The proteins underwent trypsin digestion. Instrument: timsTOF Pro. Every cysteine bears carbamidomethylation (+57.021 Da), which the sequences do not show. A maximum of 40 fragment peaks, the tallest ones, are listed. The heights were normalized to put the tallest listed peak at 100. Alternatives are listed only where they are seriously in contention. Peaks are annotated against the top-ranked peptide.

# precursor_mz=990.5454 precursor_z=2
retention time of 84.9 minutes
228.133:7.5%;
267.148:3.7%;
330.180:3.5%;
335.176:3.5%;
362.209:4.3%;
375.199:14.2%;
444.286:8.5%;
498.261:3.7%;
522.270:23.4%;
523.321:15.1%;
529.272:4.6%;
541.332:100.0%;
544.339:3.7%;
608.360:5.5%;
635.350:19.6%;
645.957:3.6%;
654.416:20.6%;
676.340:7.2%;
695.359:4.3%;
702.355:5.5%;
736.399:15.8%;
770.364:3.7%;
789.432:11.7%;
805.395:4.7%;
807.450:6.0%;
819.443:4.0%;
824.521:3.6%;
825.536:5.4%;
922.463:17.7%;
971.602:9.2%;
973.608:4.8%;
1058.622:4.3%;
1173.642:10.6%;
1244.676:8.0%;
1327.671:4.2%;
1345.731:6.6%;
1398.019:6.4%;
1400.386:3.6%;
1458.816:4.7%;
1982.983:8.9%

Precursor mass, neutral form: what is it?
Neutral mass = 2 × (m/z − 1.00728) = 1979.076 Da.

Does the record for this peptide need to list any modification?
No reportable modification.

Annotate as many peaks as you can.
- y5, 541.332
- y6, 654.416
- y8, 824.521
- y10, 1058.622
- y11, 1173.642
- y12, 1244.676
- y13, 1345.731
- y14, 1458.816
- b2, 228.133
- b3, 375.199
- b4, 522.270
- b5, 635.350
- b6, 736.399
- b8, 922.463
- y5-H2O, 523.321
- b7-H2O, 789.432

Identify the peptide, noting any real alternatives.
1. NIFFLTADSFGILPPISK [99%]